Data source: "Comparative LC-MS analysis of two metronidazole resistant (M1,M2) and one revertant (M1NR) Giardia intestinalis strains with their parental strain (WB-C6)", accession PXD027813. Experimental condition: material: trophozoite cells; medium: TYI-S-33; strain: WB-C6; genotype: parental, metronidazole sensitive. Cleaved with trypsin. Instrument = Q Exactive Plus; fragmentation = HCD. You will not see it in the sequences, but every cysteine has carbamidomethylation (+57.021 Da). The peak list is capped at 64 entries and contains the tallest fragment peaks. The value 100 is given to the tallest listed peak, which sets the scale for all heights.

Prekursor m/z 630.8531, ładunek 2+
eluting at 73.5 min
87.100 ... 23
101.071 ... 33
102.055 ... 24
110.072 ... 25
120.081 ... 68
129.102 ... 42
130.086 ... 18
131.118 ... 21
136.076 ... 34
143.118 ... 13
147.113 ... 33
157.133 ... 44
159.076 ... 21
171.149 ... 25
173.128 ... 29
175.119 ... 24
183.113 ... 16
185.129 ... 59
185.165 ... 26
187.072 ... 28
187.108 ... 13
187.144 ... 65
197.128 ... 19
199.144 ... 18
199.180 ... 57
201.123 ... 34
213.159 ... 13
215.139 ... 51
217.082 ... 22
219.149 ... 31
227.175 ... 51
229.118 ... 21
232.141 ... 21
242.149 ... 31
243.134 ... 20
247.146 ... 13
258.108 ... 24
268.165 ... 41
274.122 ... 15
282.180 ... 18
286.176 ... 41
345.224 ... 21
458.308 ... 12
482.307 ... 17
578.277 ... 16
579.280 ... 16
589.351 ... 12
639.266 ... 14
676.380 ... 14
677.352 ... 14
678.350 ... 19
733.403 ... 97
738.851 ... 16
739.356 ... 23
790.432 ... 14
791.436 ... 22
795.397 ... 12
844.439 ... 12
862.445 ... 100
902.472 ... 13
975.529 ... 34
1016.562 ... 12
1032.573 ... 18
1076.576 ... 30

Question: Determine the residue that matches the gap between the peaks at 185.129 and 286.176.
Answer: With a residue mass of 101.048, threonine (T) matches the gap of 101.047.

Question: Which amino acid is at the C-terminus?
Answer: It is arginine (R).

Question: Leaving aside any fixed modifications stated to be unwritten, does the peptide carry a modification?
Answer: None.

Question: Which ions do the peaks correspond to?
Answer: 175.119 [y1]; 232.141 [y2]; 345.224 [y3]; 458.308 [y4]; 589.351 [y5]; 676.380 [y6]; 733.403 [y7]; 862.445 [y8]; 975.529 [y9]; 1076.576 [y10]; 185.129 [b2]; 286.176 [b3]; 844.439 [y8-H2O]; 268.165 [b3-H2O]; 157.133 [a2]; 102.055 [imm E]

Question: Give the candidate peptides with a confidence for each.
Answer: LATLEGSMILGR
Confidence: 99%
Also possible: none in contention